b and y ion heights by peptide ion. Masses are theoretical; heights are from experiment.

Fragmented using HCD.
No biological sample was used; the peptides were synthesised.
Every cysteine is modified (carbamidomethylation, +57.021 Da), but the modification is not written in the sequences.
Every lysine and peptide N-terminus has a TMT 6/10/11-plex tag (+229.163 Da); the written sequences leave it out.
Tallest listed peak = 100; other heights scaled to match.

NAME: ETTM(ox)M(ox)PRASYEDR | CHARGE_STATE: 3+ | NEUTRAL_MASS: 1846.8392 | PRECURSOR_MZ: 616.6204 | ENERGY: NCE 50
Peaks
175.119 = 100 y1
290.146 = 42 y2
359.213 = 29 b1
419.188 = 5 y3
448.715 = 1 y7++
460.260 = 20 b2
497.241 = 9 y8++
561.308 = 27 b3
582.252 = 10 y4
669.284 = 19 y5
708.344 = 2 b4
740.321 = 29 y6
837.371 = 4 b12++

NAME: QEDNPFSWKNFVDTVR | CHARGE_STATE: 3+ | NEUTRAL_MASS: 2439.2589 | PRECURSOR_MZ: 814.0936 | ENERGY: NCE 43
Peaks
120.081 = 12 immonium F
175.119 = 74 y1
274.187 = 12 y2
358.229 = 37 b1
375.235 = 100 y3
487.271 = 21 b2
490.262 = 10 y4
589.330 = 6 y5
602.298 = 76 b3
604.353 = 2 y8++
697.393 = 2 y9++
716.341 = 63 b4
736.399 = 7 y6
740.909 = 3 y10++
795.919 = 3 b9++
813.394 = 6 b5
850.442 = 10 y7
852.941 = 6 b10++
862.970 = 5 y12++
919.991 = 3 y13++
960.462 = 5 b6
1033.523 = 3 b13++
1047.495 = 5 b7
1133.581 = 1 b15++
1207.700 = 4 y8
1393.779 = 2 y9
1480.811 = 2 y10

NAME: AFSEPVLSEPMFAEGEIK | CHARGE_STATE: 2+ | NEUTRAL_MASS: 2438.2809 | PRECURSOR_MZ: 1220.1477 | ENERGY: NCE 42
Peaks
301.207 = 92 b1
376.276 = 78 y1
448.276 = 74 b2
489.360 = 41 y2
535.308 = 71 b3
618.402 = 8 y3
664.350 = 100 b4
675.424 = 37 y4
761.403 = 42 b5
804.466 = 16 y5
860.472 = 36 b6
875.504 = 15 y6
973.556 = 15 b7
1022.572 = 9 y7
1060.588 = 8 b8
1153.612 = 3 y8
1189.630 = 7 b9
1250.665 = 15 y9
1466.740 = 4 y11